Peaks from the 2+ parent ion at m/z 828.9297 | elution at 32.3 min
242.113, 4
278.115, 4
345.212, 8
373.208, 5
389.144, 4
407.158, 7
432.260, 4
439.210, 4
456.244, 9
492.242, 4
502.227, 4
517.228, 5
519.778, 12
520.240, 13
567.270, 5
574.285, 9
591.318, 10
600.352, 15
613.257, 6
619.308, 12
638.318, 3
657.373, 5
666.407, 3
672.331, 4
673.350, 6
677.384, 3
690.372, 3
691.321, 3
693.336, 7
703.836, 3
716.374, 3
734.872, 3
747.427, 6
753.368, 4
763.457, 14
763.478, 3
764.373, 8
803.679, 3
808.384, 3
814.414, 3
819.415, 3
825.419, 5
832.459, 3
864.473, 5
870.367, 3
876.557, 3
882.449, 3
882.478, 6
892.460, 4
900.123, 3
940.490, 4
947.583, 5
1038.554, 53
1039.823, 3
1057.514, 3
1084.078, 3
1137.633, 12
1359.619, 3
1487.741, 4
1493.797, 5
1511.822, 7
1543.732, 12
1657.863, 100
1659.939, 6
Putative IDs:
1) YGGELVPH[+57.0215]FPAWVK	90%
Bond coverage: 9 of 13; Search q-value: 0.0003; Source protein: Filamin-B (Flnb, Q80X90); Species: Mus musculus; Residues the ladder does not order: P10-A11, W12-K14
Identified fragments: 432.260 -> y3 +WVK | 600.352 -> y5 +PA | 747.427 -> y6 +F | 1038.554 -> y8 +PH[+57.0215] | 519.778 -> y8++ | 1137.633 -> y9 +V | 690.372 -> y11++ +EL | 1493.797 -> y13 +GG | 278.115 -> b3 +YGG | 407.158 -> b4 +E | 520.240 -> b5 +L | 619.308 -> b6 +V | 716.374 -> b7 +P | 1057.514 -> b9 +H[+57.0215]F | 389.144 -> b4-H2O | 502.227 -> b5-H2O | 591.318 -> a6 | 439.210 -> int PH[+57.0215]F

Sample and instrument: Sample origin: Mus musculus. Protease used: trypsin. Instrument = Q Exactive HF; fragmentation = CID.